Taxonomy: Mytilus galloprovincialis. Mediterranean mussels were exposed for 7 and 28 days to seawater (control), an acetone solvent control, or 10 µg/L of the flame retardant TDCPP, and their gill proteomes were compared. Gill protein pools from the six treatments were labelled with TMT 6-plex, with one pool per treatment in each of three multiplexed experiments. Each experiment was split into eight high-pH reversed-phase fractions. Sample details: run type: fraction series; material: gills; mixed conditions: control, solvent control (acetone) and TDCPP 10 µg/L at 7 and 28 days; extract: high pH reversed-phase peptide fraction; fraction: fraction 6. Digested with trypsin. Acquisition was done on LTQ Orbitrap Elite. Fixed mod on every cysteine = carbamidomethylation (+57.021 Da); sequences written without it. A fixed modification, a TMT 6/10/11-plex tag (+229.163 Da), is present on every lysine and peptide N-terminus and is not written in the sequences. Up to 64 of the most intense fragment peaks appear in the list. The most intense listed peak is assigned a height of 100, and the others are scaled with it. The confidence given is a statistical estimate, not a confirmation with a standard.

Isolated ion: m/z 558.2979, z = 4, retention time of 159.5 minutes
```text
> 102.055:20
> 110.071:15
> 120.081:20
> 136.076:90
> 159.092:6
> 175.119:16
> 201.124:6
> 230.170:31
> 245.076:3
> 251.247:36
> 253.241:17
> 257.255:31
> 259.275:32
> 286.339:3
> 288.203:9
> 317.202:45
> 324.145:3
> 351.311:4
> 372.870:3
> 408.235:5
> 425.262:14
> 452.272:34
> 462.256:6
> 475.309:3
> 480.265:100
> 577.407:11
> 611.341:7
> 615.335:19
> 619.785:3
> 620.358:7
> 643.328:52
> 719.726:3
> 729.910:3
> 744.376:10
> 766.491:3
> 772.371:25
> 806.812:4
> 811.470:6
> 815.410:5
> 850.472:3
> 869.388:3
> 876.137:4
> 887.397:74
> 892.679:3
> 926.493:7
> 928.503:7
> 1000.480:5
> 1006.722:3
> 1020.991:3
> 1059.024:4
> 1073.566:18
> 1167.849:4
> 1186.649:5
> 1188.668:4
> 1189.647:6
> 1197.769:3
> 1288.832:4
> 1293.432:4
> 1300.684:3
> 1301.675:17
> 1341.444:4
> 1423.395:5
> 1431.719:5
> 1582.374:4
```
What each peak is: 102.055 is E immonium, 110.071 is H immonium, 120.081 is F immonium, 136.076 is Y immonium, 159.092 is W immonium, 175.119 is y(1), 230.170 is intact tag, 245.076 is internal-ED, 288.203 is y(2), 317.202 is b(1), 324.145 is internal-WH, 408.235 is y(3)-NH3, 425.262 is y(3), 452.272 is a(2), 462.256 is b(2)-H2O, 480.265 is b(2), 611.341 is y(4), 615.335 is a(3), 620.358 is internal-FDK, 643.328 is b(3), 729.910 is y(9)++, 744.376 is a(4), 772.371 is b(4), 869.388 is b(5)-H2O, 887.397 is b(5), 1000.480 is b(6)
Ranking:
- SYYEDLFDKWHIR - secure, 99%
Calculated monoisotopic mass: 2229.1624 Da | Observed mass: 2229.162 Da